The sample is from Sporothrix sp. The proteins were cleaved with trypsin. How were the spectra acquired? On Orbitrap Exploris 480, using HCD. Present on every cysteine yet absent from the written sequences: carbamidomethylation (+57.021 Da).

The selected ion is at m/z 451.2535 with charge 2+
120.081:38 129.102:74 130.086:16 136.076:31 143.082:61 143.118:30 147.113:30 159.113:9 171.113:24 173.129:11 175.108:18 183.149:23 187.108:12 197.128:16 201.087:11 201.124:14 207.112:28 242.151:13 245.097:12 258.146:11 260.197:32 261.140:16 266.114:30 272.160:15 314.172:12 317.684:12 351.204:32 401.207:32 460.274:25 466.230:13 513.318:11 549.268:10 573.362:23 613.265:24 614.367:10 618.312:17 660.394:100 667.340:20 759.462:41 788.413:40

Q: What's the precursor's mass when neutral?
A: 900.492 Da, obtained as 2 × (m/z − 1.00728).

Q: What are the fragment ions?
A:
| m/z | ion |
|---|---|
| 147.11 | y1 +K |
| 618.31 | y5 |
| 788.41 | y7 +GI |
| 171.11 | b2 +LG |
| 129.10 | y1-H2O |
| 130.09 | y1-NH3 |
| 258.15 | y2-NH3 |
| 143.12 | a2 |

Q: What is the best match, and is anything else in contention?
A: LGIDDLQK
P(correct): 0.99

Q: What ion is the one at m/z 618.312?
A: m/z 618.312 is identified as y5, representing the last 5 residues (DDLQK), charge 1+.

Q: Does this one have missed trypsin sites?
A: The peptide contains none.

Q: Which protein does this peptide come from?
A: Chromatin remodeling complex Adenosinetriphosphatase (ISW2, A0ABP0C5B0, Sporothrix eucalyptigena), residues 706 to 713; the same sequence is also encoded elsewhere (other genes: 1).

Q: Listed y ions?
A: y1, y5 and y7.